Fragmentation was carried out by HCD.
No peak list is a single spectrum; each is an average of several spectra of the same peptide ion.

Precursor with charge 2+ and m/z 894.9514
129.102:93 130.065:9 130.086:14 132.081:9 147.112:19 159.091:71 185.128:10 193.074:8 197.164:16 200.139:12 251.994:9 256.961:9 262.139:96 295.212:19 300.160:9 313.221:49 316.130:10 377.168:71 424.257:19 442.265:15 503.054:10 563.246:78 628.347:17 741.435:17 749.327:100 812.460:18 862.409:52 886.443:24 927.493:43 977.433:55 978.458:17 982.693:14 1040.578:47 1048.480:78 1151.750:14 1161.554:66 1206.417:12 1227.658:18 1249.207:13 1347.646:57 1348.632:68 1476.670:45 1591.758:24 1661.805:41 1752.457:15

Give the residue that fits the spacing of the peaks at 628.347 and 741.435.
The residue mass of leucine or isoleucine (L/I) is 113.084, which matches the gap of 113.088.

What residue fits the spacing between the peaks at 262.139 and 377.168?
The peaks are 115.029 apart, matching aspartate (D) with residue mass 115.027.

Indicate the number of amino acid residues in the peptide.
Length: 14 residues.

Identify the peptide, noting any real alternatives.
KALEWLADIWWDDK - 0.99

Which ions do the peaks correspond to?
{"749.327": "y5", "262.139": "y2", "129.102": "y1-H2O", "1048.480": "y8", "563.246": "y4", "159.091": "immonium W", "377.168": "y3", "1348.632": "y10 13C", "1161.554": "y9", "1347.646": "y10", "977.433": "y7", "862.409": "y6", "313.221": "b3", "1040.578": "b9", "1476.670": "y11", "927.493": "b8", "886.443": "parent-NH3++", "295.212": "b3-H2O", "147.112": "y1", "424.257": "b4-H2O", "812.460": "b7", "741.435": "b6", "628.347": "b5", "442.265": "b4", "130.086": "y1-NH3", "200.139": "b2", "316.130": "internal EW", "185.128": "internal AL", "300.160": "internal LAD"}